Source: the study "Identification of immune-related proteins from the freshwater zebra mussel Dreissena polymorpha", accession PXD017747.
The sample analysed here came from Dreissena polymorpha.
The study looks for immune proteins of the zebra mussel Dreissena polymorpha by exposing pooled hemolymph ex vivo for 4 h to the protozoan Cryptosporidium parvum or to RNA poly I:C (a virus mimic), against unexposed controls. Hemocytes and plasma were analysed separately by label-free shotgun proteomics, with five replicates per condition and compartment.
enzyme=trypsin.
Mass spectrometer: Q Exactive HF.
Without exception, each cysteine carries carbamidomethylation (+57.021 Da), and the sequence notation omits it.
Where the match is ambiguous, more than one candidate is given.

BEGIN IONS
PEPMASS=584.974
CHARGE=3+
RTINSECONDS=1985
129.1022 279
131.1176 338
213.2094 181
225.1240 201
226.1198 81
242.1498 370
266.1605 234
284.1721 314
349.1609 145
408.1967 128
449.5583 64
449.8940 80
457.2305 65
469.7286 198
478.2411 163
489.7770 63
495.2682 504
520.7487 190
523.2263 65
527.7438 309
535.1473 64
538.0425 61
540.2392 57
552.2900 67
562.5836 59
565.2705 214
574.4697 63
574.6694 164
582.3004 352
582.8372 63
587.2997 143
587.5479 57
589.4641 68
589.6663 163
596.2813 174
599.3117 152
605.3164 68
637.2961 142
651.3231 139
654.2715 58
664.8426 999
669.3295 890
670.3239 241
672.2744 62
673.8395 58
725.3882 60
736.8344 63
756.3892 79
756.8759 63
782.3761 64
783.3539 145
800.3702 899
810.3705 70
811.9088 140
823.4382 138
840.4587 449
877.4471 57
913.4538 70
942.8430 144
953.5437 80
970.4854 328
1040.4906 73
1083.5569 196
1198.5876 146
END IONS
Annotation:
284.1721 → y2 +HK
495.2682 → y4 +PN
582.3004 → y5 +S
669.3295 → y6 +S
800.3702 → y7 +M
913.4538 → y8 +I
457.2305 → y8++
970.4854 → y9 +G
1083.5569 → y10 +L
1198.5876 → y11 +D
756.3892 → y14++ +ANK
242.1498 → b2 +IQ
840.4587 → b8
953.5437 → b9 +I
129.1022 → y1-H2O
266.1605 → y2-H2O
478.2411 → y4-NH3
565.2705 → y5-NH3
651.3231 → y6-H2O
783.3539 → y7-NH3
811.9088 → y15-NH3++
225.1240 → b2-NH3
823.4382 → b8-NH3
349.1609 → internal-PNH
ID: IQANKDLGIMSSPNHK [very strong]
Modified residues: none; Explained intensity: 55%; Protein match: Uncharacterized protein (DPMN_117771, A0A9D4JPL9); Location: 651-666; Organism: Dreissena polymorpha; Residues whose order the peaks leave open: I1-Q2, A3-K5, P13-N14, H15-K16